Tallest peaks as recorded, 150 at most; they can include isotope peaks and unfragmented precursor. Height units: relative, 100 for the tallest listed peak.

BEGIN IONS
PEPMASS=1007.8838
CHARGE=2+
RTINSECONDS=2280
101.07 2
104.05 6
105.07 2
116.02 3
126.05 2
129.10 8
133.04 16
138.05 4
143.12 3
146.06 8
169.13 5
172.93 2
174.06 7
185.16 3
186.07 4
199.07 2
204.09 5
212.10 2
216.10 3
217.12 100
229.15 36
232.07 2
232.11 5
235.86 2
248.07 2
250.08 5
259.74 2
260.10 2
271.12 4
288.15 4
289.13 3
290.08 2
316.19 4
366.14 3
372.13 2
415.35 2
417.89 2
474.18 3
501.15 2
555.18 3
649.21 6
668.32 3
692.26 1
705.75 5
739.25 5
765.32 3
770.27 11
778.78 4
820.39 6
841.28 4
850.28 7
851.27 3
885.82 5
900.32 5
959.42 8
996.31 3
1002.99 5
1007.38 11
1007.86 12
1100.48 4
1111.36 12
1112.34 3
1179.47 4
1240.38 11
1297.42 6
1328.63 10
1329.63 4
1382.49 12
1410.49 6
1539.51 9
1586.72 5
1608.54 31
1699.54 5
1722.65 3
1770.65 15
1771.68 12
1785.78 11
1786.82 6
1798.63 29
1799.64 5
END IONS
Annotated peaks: 217.12 y2, 316.19 y3, 288.15 b2, 996.31 b8, 1111.36 b9, 1240.38 b10, 1297.42 b11, 649.21 b11^2+, 1410.49 b12, 705.75 b12^2+, 770.27 b13^2+, 1699.54 b14, 850.28 b14^2+, 1798.63 b15, 271.12 b2-NH3, 841.28 b14-H2O^2+, 1382.49 a12, 232.11 C[+57.0215]V-CO internal, 260.10 C[+57.0215]V internal, 290.08 EC[+57.0215] internal, 104.05 immonium M, 133.04 immonium C(cam), 1799.64 b15 13C
Candidate sequences:
* MRC[+57.0215]GGC[+57.0215]C[+57.0215]NDEGLEC[+57.0215]VPT, probability 0.99
Mods: carbamidomethylation on C3, carbamidomethylation on C6, carbamidomethylation on C7 and carbamidomethylation on C14 | Molecular formula: C75H123N25O30S5 | Intensity explained: 45% | From protein: Vascular endothelial growth factor A, long form (VEGFA, P15692) | Protein positions: 261-277 | Protein's organism: Homo sapiens | Observed mass: 2013.753 Da

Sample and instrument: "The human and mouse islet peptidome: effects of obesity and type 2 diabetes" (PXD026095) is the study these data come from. Organisms in this study: Homo sapiens and Mus musculus. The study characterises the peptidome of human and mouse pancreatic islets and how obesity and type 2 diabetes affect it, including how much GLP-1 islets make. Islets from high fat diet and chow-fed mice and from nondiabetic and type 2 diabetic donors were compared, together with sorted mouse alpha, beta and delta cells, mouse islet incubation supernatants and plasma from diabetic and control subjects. Protease digestion: not performed. MS/MS acquired on Q Exactive.